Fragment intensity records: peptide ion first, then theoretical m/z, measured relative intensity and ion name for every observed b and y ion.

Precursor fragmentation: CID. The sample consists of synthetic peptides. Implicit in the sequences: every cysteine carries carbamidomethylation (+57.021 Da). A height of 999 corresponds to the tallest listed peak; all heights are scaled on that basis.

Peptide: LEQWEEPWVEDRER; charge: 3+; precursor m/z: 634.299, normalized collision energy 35
243.134  100 = b2 / 352.670  20 = y5++ / 371.193  80 = b3 / 460.263  10 = y3
543.770  280 = y8++ / 557.272  60 = b4 / 608.291  150 = y9++ / 672.813  260 = y10++
686.314  30 = b5 / 765.852  509 = y11++ / 815.357  10 = b6 / 829.882  999 = y12++
894.403  100 = y13++

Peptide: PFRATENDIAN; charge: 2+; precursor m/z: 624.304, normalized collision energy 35
204.098  128 = y2 / 245.128  21 = b2 / 317.182  53 = y3 / 401.230  149 = b3
408.704  32 = b7++ / 432.209  11 = y4 / 466.217  999 = b8++ / 472.267  96 = b4
502.244  351 = y9++ / 522.759  638 = b9++ / 546.252  32 = y5 / 558.278  999 = b10++
573.314  117 = b5 / 575.778  21 = y10++ / 675.294  21 = y6 / 702.357  159 = b6
776.342  21 = y7 / 816.400  117 = b7 / 847.379  42 = y8 / 931.427  298 = b8
1003.480  85 = y9 / 1044.511  648 = b9 / 1115.548  298 = b10

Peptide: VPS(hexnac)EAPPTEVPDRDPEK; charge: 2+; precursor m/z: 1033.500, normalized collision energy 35
373.208  589 = y3 / 488.235  30 = y4 / 616.282  20 = b4 / 641.817  20 = y11++
644.336  480 = y5 / 687.320  60 = b5 / 690.344  300 = y12++ / 725.862  260 = y13++
759.363  20 = y6 / 790.384  70 = y14++ / 847.399  20 = b14++ / 856.416  709 = y7
935.439  250 = y15++ / 955.484  320 = y8 / 960.447  50 = b16++ / 983.966  170 = y16++
1084.527  30 = y9 / 1111.515  30 = b9 / 1185.575  30 = y10 / 1210.584  60 = b10
1282.627  130 = y11 / 1379.680  999 = y12 / 1422.663  100 = b12 / 1450.717  170 = y13
1578.765  20 = b13 / 1579.760  50 = y14 / 1693.792  649 = b14 / 1869.871  10 = y15

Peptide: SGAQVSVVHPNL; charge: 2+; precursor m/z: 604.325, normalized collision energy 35
216.098  80 = b3 / 246.145  10 = y2 / 343.198  150 = y3 / 344.156  160 = b4
383.216  20 = y7++ / 443.225  390 = b5 / 480.257  300 = y4 / 481.756  100 = b10++
496.780  150 = y9++ / 530.257  210 = b6 / 532.298  170 = y10++ / 538.778  460 = b11++
560.809  280 = y11++ / 579.325  370 = y5 / 629.325  110 = b7 / 678.393  210 = y6
728.394  200 = b8 / 765.425  999 = y7 / 864.494  390 = y8 / 865.453  420 = b9
962.505  40 = b10 / 992.552  30 = y9

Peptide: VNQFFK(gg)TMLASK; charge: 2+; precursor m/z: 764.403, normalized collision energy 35
234.145  120 = y2 / 305.182  280 = y3 / 325.681  40 = y6++ / 342.177  210 = b3
418.266  270 = y4 / 446.750  30 = y7++ / 489.246  160 = b4 / 490.253  40 = b7++
520.284  170 = y8++ / 549.307  320 = y5 / 555.774  20 = b8++ / 593.818  60 = y9++
612.316  20 = b9++ / 636.314  190 = b5 / 647.834  40 = b10++ / 650.354  999 = y6
657.847  220 = y10++ / 691.350  90 = b11++ / 714.869  450 = y11++ / 878.452  400 = b6
892.492  599 = y7 / 979.500  100 = b7 / 1039.560  829 = y8 / 1110.540  130 = b8
1186.629  689 = y9 / 1223.624  260 = b9 / 1294.661  210 = b10 / 1314.688  130 = y10
1381.693  80 = b11

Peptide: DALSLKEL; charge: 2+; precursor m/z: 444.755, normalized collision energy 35
132.102  70 = y1 / 187.071  280 = b2 / 251.665  10 = y4++ / 261.145  100 = y2
295.181  20 = y5++ / 300.155  390 = b3 / 351.723  180 = y6++ / 379.208  310 = b7++
387.187  350 = b4 / 389.239  320 = y3 / 500.271  100 = b5 / 502.324  250 = y4
589.356  999 = y5 / 628.366  100 = b6 / 702.440  450 = y6 / 757.409  430 = b7

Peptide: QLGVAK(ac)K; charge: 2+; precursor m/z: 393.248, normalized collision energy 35
147.113  180 = y1 / 242.150  350 = b2 / 244.166  50 = y4++ / 299.171  50 = b3
317.218  60 = y2 / 329.218  50 = y6++ / 388.255  60 = y3 / 398.240  10 = b4
469.277  30 = b5 / 487.324  90 = y4 / 544.345  999 = y5 / 639.382  170 = b6
657.429  50 = y6

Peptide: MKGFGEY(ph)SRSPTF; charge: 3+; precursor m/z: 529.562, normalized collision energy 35
166.086  110 = y1 / 260.143  10 = b2 / 267.134  20 = y2 / 325.652  20 = b6++
364.187  30 = y3 / 447.167  80 = b7++ / 451.219  40 = y4 / 464.233  90 = b4
469.194  40 = y7++ / 490.683  30 = b8++ / 521.254  40 = b5 / 562.226  30 = y9++
568.733  80 = b9++ / 607.320  10 = y5 / 612.249  50 = b10++ / 650.297  20 = b6
660.776  40 = b11++ / 664.271  80 = y11++ / 694.352  30 = y6 / 711.300  999 = b12++
728.319  150 = y12++ / 893.326  10 = b7 / 937.382  10 = y7